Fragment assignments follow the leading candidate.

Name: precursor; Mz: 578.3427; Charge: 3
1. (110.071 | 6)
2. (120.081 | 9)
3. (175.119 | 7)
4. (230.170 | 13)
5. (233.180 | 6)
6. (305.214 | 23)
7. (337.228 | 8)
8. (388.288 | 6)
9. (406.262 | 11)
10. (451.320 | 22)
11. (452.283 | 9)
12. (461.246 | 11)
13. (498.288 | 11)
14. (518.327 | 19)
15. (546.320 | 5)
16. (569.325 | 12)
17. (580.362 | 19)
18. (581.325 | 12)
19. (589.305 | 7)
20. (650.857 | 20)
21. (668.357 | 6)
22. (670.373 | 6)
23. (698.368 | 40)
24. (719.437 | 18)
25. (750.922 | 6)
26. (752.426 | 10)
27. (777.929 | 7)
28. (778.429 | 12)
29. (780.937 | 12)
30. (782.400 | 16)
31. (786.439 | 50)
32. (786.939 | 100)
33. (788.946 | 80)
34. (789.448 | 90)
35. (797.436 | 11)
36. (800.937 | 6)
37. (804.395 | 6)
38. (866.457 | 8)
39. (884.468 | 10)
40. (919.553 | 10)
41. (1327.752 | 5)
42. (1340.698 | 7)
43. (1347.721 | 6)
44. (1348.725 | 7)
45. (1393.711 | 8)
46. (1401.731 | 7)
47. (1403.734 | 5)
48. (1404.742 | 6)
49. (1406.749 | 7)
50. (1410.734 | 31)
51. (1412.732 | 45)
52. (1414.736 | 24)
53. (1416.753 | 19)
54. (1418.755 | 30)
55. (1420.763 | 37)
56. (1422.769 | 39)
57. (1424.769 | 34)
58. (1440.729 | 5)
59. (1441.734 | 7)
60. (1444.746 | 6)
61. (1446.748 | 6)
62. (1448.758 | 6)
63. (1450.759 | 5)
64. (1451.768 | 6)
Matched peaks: y(1) 451.320, y(2) 580.362, y(6)++ 518.327, y(8) 1327.752, b(1) 406.262, b(2) 569.325, b(3) 698.368, b(4) 797.436, b(5) 884.468, y(3)-NH3 719.437, y(5)-NH3 919.553, b(5)-H2O 866.457, a(3) 670.373, whole tag 305.214
Likeliest peptide: (+304.21)-TYEVSLREK(+304.21)
Assignment confidence: 99%
Other candidates: none found
Precursor error: +2.7 ppm
Share of listed intensity explained: 19%
Source protein: DNA damage-binding protein 1 (DDB1, Q16531)
Protein positions: 192-200
Protein's organism: Homo sapiens

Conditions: Species sampled: Homo sapiens. Cleaved with trypsin. Fragmentation: HCD.